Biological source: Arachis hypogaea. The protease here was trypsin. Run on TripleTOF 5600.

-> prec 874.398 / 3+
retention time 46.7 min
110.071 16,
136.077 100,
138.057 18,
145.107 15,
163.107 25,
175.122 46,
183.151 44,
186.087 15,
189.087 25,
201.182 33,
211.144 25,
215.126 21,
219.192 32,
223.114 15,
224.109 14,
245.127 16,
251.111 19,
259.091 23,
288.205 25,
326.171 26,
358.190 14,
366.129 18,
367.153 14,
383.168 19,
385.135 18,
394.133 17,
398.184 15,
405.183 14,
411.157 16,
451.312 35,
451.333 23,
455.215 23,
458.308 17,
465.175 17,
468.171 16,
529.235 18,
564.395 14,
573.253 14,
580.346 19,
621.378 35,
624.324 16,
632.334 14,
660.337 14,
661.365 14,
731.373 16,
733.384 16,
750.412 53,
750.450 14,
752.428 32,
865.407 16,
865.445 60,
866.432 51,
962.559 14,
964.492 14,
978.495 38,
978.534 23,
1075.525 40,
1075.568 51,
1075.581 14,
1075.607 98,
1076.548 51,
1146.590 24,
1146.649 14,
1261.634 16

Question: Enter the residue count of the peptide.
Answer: It has 24 residues.

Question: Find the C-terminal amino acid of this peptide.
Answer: Arginine, written R.

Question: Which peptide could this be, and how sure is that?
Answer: TSGGPFIATSYDYDAPIDEYGIIR [99%]

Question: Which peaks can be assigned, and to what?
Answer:
imm Y	136.077
y1	175.122
b2	189.087
y2	288.205
internal-PID	326.171
internal-SYD	366.129
internal-PIDE	455.215
y4	458.308
b6-H2O	529.235
y5	621.378
b7	660.337
b8	731.373
y6-NH3	733.384
y6	750.412
y7	865.445
y8	978.534
y9	1075.581
y11	1261.634

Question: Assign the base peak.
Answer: The signal at m/z 136.077 is annotated imm Y: the immonium ion of tyrosine.